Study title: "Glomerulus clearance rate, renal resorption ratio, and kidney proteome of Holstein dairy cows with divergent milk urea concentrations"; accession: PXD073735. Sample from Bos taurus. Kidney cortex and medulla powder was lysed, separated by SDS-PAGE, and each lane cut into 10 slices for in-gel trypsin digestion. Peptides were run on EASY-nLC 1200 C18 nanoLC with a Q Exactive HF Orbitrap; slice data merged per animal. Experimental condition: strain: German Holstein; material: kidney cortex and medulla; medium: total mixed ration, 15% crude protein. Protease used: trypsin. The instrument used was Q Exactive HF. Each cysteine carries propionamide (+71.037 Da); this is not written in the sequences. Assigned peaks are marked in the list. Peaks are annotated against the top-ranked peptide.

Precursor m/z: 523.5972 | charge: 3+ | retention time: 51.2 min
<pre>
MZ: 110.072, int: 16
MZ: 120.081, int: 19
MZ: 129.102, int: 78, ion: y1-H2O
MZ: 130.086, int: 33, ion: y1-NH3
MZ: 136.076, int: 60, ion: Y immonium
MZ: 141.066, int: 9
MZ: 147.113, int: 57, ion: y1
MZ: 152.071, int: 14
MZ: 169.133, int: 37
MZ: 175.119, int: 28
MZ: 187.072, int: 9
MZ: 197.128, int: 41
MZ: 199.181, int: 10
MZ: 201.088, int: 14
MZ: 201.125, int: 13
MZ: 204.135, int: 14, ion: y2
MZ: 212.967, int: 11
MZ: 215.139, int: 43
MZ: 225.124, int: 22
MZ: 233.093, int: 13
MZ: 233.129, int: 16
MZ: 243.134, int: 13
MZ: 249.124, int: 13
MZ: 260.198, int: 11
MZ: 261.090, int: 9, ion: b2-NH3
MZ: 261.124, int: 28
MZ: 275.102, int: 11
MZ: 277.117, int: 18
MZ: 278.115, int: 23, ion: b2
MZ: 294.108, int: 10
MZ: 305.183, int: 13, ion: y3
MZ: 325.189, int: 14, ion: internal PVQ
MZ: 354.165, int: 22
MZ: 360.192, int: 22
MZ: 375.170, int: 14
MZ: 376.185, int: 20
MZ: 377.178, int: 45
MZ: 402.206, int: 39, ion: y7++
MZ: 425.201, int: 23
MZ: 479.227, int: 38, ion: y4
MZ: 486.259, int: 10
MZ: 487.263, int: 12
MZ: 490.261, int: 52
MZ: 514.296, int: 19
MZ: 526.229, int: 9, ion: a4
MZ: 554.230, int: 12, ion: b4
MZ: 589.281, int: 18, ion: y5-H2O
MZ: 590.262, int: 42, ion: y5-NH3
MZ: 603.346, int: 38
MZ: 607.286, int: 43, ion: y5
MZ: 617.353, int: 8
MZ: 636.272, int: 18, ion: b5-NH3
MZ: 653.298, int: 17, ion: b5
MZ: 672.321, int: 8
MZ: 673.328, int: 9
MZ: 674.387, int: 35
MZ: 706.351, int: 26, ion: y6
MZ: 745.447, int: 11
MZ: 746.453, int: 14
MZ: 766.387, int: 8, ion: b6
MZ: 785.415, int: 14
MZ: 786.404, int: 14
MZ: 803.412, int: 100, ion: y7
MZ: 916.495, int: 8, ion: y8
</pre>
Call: YNP(ox)YVLPVQCTGK
Certainty: 0.70